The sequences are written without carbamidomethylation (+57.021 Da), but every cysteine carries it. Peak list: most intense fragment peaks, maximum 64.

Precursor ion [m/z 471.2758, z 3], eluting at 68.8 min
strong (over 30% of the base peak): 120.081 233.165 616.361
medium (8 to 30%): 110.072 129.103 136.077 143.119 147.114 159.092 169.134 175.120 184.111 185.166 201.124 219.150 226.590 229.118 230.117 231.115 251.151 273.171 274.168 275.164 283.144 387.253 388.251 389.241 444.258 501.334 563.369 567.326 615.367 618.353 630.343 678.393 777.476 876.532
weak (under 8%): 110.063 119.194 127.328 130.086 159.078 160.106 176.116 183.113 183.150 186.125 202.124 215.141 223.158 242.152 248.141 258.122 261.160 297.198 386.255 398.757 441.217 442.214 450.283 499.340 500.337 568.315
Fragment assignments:
175.12	y1
450.28	y3
563.37	y4
678.39	y5
777.48	y6
389.24	y6^2
876.53	y7
261.16	b2
567.33	y9-H2O^2
233.17	a2
120.08	imm F
Call: FIQFVVDIFKR
Probability correct: 99%
PTMs: none
Molecular formula: C70H106N16O15
Monoisotopic mass: 1410.8024 Da
Explained intensity: 33%
Bond coverage: 7 of 10
Measured neutral mass: 1410.806 Da

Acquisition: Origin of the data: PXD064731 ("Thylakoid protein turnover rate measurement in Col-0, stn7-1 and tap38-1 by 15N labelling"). Sample organism: Arabidopsis thaliana. Experimental condition: strain: Col-0; genotype: wild type; treatment: 15N metabolic labelling. Protease used: trypsin. These are HCD spectra acquired on Orbitrap Exploris 240.